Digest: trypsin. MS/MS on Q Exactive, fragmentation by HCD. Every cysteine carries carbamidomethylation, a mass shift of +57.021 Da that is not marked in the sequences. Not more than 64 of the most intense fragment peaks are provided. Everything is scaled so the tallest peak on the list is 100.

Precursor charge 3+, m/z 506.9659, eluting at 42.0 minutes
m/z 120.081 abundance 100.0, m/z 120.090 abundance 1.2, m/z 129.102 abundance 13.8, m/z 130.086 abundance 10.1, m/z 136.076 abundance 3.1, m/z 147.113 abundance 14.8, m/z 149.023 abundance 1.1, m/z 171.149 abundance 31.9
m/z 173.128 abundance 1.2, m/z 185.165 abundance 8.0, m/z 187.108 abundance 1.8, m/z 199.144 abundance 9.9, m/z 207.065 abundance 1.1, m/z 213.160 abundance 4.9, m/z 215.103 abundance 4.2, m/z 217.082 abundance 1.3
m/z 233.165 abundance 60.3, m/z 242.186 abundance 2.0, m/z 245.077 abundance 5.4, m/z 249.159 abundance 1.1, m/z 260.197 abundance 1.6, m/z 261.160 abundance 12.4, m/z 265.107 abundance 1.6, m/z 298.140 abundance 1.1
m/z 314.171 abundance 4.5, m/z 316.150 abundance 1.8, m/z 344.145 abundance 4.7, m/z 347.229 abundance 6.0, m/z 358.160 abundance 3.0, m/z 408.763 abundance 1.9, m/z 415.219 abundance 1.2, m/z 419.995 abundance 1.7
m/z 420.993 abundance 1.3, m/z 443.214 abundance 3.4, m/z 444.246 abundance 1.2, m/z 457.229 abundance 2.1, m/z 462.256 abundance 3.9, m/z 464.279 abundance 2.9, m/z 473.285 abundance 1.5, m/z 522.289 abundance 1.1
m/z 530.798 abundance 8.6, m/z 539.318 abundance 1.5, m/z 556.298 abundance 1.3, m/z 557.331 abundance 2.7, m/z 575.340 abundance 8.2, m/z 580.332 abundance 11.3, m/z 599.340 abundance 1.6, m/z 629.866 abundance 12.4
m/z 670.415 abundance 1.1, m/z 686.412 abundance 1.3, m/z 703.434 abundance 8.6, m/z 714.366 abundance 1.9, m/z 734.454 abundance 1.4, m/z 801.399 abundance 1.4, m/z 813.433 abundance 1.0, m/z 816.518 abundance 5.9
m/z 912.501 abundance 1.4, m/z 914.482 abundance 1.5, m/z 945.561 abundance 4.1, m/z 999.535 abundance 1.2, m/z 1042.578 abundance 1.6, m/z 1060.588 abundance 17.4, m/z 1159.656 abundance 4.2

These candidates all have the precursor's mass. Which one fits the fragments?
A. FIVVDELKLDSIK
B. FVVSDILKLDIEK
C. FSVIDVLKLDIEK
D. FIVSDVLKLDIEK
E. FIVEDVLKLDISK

A: FIVVDELKLDSIK. Ion matches (b and y): 17 for A, 2 for B, 2 for C, 6 for D and 12 for E.

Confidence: very strong
What each peak is: 147.113 = y1 | 260.197 = y2 | 347.229 = y3 | 462.256 = y4 | 575.340 = y5 | 703.434 = y6 | 816.518 = y7 | 408.763 = y7²⁺ | 945.561 = y8 | 473.285 = y8²⁺ | 1060.588 = y9 | 530.798 = y9²⁺ | 1159.656 = y10 | 580.332 = y10²⁺ | 629.866 = y11²⁺ | 686.412 = y12²⁺ | 261.160 = b2 | 129.102 = y1-H2O | 130.086 = y1-NH3 | 242.186 = y2-H2O | 444.246 = y4-H2O | 557.331 = y5-H2O | 464.279 = y8-H2O²⁺ | 1042.578 = y9-H2O | 522.289 = y9-NH3²⁺ | 233.165 = a2 | 171.149 = internal VV-CO | 185.165 = internal IV-CO | 187.108 = internal VD-CO | 199.144 = internal VV | 213.160 = internal IV | 215.103 = internal VD | 217.082 = internal DE-CO | 245.077 = internal DE | 298.140 = internal LDS-H2O | 314.171 = internal VVD | 316.150 = internal LDS | 344.145 = internal VDE | 358.160 = internal DEL | 443.214 = internal VVDE | 457.229 = internal VDEL | 120.081 = imm F